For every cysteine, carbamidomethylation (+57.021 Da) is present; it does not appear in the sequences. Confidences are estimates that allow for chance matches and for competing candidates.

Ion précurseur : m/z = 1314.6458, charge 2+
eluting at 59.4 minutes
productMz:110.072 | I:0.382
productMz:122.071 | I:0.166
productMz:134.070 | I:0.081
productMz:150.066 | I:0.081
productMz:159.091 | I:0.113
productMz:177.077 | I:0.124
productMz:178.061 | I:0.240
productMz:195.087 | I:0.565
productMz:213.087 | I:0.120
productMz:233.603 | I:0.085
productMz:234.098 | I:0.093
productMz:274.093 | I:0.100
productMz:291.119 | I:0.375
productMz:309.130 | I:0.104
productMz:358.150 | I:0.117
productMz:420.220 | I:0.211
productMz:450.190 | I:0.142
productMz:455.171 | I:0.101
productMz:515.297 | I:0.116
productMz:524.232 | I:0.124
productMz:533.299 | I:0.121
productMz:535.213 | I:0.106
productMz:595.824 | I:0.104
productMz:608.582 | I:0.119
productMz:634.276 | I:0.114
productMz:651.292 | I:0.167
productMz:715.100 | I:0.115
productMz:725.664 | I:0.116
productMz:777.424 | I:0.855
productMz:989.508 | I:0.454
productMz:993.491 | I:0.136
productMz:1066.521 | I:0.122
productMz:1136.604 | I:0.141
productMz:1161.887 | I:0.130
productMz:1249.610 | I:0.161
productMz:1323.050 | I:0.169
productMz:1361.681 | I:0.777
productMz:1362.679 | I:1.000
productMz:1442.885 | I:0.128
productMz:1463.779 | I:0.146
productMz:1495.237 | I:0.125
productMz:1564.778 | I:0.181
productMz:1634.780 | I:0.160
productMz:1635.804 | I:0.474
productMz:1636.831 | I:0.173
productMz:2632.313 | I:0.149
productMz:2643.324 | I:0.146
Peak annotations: 1362.679 = y12, 777.424 = y7, 195.087 = b2, 1635.804 = y15, 989.508 = y9, 110.072 = imm(H), 291.119 = b3-H2O, 420.220 = y4, 1564.778 = y14, 651.292 = b6, 1249.610 = b12-NH3, 993.491 = b9, 177.077 = b2-H2O, 533.299 = y5, 213.087 = internal PD, 358.150 = internal NGW, 515.297 = y5-H2O, 634.276 = b6-NH3, 159.091 = imm(W), 535.213 = b5-NH3, 309.130 = b3
Candidate peptides:
1. GHNGWVTQIATTPQ(deam)FPDMILSASR - good
Modifications: deamidation on Q14; Chemical formula: C116H178N32O36S; Error: -1.2 ppm; Explained intensity: 60%; Taxon: Homo sapiens; Precursor neutral mass: 2627.277 Da; Residues the ladder does not order: G1-H2, G4-V6, T7-I9, P13-F15, P16-D17, M18-I19, S21-R24

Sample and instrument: The sample was taken from Homo sapiens. Enzyme used for proteolysis: trypsin. Spectra were acquired by HCD fragmentation.